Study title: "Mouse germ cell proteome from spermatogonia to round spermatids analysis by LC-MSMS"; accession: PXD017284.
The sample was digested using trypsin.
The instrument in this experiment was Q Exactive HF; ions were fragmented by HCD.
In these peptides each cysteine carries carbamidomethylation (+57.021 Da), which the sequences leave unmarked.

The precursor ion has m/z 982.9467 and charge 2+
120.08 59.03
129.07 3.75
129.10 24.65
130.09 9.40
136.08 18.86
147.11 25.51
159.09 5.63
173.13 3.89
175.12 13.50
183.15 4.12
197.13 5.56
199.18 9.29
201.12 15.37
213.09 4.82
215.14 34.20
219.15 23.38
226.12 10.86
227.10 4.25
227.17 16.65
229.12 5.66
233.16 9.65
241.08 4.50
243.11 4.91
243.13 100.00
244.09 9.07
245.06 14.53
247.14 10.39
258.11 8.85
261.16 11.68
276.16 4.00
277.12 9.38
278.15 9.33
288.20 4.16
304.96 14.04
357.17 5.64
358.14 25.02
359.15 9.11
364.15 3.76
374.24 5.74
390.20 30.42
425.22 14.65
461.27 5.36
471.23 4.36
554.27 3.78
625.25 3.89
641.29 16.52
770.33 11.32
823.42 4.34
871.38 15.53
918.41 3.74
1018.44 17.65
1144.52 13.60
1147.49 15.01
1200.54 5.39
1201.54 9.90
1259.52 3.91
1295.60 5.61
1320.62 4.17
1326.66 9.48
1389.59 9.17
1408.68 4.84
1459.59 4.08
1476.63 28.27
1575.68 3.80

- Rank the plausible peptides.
  LEFVSNQEFTESEFMK (0.99)

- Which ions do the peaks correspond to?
  F immonium at 120.08; y1-H2O at 129.10; y1-NH3 at 130.09; y1 at 147.11; a2 at 215.14; FV-CO internal at 219.15; NQ internal at 243.11; b2 at 243.13; FV internal at 247.14; QE internal at 258.11; EF internal at 277.12; y2 at 278.15; SEF internal at 364.15; b3 at 390.20; y3 at 425.22; y4 at 554.27; y5 at 641.29; y6 at 770.33; y7 at 871.38; y8 at 1018.44; y9 at 1147.49; y11 at 1389.59; y12-NH3 at 1459.59; y12 at 1476.63; y13 at 1575.68

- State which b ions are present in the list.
  b2 and b3.

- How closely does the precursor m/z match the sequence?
  We calculate m/z 982.9509, so the error is -4.3 ppm.

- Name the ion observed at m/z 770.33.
  At m/z 770.33: y6, corresponding to the last 6 residues (ESEFMK), charge 1+.